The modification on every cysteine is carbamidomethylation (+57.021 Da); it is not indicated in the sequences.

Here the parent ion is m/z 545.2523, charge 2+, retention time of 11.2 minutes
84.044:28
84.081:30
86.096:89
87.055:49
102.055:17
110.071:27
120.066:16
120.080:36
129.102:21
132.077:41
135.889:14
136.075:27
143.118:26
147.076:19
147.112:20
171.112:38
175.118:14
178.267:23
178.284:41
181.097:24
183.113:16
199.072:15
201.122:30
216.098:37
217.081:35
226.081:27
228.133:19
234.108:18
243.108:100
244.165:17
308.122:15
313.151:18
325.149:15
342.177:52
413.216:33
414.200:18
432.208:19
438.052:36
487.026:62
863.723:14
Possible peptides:
* NQVAMNPTNT [firm]
Mods: none
Elemental formula: C43H72N14O17S
Theoretical neutral mass: 1088.4921 Da
Precursor mass error: -1.8 ppm
Explained intensity: 40%
Measured neutral mass: 1088.490 Da
Peptide ends: one end was not made by the enzyme
Stretches of unproven order: N1-Q2, M5-N6, P7-T8
Ion assignments: 84.044 imm Q-NH3; 87.055 a1; 102.055 y1-H2O; 120.066 y1; 216.098 y2-H2O; 217.081 y2-NH3; 226.081 b2-NH3; 234.108 y2; 243.108 b2; 313.151 NPT internal; 325.149 b3-NH3; 342.177 b3; 413.216 b4; 414.200 y4-H2O; 432.208 y4

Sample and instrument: Taxonomy: Homo sapiens. Experimental condition: material: conditioned medium; strain: follower subpopulation. The digest was prepared with trypsin. Fragmentation by HCD; spectra measured on Thermo Orbitrap Fusion Lumos Tribrid.